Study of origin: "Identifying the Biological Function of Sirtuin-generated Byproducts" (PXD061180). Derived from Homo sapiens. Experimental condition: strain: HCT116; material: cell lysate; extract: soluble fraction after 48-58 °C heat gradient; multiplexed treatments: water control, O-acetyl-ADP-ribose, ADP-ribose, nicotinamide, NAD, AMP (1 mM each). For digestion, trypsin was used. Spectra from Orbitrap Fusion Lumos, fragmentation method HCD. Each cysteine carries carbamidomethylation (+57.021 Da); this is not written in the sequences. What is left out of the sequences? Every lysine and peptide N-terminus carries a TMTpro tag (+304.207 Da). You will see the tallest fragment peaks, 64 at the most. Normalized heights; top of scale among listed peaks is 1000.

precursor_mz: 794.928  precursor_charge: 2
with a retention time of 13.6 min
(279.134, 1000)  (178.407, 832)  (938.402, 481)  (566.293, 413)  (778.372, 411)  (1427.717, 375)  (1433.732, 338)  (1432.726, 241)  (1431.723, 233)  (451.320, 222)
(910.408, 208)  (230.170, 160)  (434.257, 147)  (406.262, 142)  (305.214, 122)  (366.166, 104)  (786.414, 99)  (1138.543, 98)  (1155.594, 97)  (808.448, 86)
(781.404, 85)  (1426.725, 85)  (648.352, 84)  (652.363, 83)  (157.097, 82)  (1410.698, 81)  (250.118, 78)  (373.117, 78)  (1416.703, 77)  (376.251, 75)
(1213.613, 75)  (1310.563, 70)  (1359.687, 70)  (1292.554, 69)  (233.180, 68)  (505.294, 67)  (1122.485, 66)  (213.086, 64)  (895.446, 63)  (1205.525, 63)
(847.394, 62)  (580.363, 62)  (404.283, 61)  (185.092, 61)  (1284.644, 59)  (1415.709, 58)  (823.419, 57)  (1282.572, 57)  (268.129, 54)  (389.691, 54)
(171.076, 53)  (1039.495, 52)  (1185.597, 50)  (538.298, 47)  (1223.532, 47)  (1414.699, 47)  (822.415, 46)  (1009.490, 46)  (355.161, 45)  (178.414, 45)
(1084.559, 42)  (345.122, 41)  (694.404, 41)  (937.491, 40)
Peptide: EAFENNEK
Posterior probability: 99%
Also possible: n/a
Elemental formula: C57[13C]14H111N13[15N]4O23; Theoretical neutral mass: 1587.8390 Da; Matched intensity: 18%; Backbone bonds with an ion: 7 of 7; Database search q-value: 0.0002; Protein match: Transmembrane gamma-carboxyglutamic acid protein 1 (PRRG1, O14668); Residues: 49-56; Species: Homo sapiens
Identified fragments:
305.214  cleaved tag
406.262  a1
434.257  b1
451.320  y1
505.294  b2
580.363  y2
652.363  b3
694.404  y3
781.404  b4
786.414  parent-NH3++
808.448  y4
895.446  b5
937.491  y5
1009.490  b6
1084.559  y6
1138.543  b7
1155.594  y7